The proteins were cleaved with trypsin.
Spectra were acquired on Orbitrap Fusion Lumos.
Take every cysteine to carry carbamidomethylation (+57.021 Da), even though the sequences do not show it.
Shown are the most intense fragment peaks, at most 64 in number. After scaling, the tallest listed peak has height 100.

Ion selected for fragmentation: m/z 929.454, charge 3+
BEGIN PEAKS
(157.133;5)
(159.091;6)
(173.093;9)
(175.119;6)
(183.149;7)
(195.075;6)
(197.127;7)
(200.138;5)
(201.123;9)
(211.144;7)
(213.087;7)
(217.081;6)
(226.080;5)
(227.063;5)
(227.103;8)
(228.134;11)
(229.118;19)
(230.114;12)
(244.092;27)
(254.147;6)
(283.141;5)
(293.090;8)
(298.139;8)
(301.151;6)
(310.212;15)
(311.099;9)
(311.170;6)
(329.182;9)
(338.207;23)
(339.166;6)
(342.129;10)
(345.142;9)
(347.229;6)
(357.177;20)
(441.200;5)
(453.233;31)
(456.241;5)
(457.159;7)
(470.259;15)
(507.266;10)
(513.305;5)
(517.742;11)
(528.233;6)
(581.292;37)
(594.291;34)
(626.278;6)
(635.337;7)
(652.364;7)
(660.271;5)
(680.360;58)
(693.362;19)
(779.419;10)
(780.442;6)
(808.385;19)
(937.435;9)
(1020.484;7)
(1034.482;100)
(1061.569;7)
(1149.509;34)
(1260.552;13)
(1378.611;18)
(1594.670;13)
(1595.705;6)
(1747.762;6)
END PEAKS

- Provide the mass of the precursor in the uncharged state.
  Applying (m/z − 1.00728) × 3 yields 2785.340 Da.

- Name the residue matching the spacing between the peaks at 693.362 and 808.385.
  Difference 115.023, in line with aspartate (D) (residue mass 115.027).

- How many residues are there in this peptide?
  Peptide length = 25 residues.

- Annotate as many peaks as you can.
  1034.482 (y9); 680.360 (b6); 581.292 (b5); 594.291 (y5); 1149.509 (y10); 453.233 (b4); 244.092 (internal DQ); 338.207 (b3); 357.177 (internal IDQ); 229.118 (internal ID); 808.385 (y7); 693.362 (y6); 1378.611 (y12); 470.259 (internal LIDQ); 310.212 (a3); 1260.552 (y11-NH3); 230.114 (internal QT); 517.742 (y9 2+); 228.134 (internal QV); 342.129 (internal DPE); 201.123 (internal LS); 173.093 (internal TA); 345.142 (internal TQD); 937.435 (y8); 329.182 (internal VQT); 227.103 (internal PE); 213.087 (internal DP); 457.159 (internal DPED); 652.364 (a6); 1061.569 (b10-H2O); 197.127 (a2); 301.151 (internal QTA); 217.081 (internal SE); 528.233 (internal PEDVS); 311.170 (internal VQT-H2O); 347.229 (y3); 283.141 (internal QTA-H2O); 441.200 (internal PEDV); 200.138 (internal QV-CO); 456.241 (internal IDQV)

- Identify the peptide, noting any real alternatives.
  (-17.03)-QLIDQVVQTALSETQDPEDVSCTVK
Probability: 99%

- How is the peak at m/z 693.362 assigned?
  The signal at m/z 693.362 corresponds to y6, namely the last 6 residues (VSCTVK), charge 1+.